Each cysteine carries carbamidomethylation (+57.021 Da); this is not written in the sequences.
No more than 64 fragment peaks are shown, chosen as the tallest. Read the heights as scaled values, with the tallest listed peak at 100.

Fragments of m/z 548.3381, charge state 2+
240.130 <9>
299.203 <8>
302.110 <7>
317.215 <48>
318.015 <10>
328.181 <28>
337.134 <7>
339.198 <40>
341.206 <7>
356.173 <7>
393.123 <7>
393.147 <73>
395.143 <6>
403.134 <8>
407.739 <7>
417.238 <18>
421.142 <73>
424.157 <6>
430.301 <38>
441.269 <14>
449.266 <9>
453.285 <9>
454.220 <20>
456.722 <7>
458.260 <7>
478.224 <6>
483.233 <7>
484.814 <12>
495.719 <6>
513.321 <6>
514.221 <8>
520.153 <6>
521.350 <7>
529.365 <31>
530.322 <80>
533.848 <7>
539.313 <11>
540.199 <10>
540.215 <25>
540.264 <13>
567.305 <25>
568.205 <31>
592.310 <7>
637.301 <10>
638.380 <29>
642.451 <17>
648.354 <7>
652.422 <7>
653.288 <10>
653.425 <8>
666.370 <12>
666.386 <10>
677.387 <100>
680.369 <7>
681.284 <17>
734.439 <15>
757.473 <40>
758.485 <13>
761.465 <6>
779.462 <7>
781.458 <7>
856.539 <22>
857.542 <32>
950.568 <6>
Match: (pyro)-EKVDLVLLGK, likely, 70%
Ions assigned:
- 240.130: b2
- 299.203: y3-H2O
- 317.215: y3
- 328.181: int VDL
- 339.198: b3
- 430.301: y4
- 441.269: int DLVL
- 454.220: b4
- 529.365: y5
- 539.313: a5
- 567.305: b5
- 638.380: a6
- 642.451: y6
- 648.354: b6-H2O
- 666.386: b6
- 757.473: y7
- 761.465: b7-H2O
- 779.462: b7
- 856.539: y8

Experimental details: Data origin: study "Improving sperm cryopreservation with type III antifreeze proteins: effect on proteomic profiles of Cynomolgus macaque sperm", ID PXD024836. Experimental condition: organism: Macaca fascicularis; material: sperm. The peptides come from proteins digested with trypsin. The spectra were recorded on timsTOF Pro.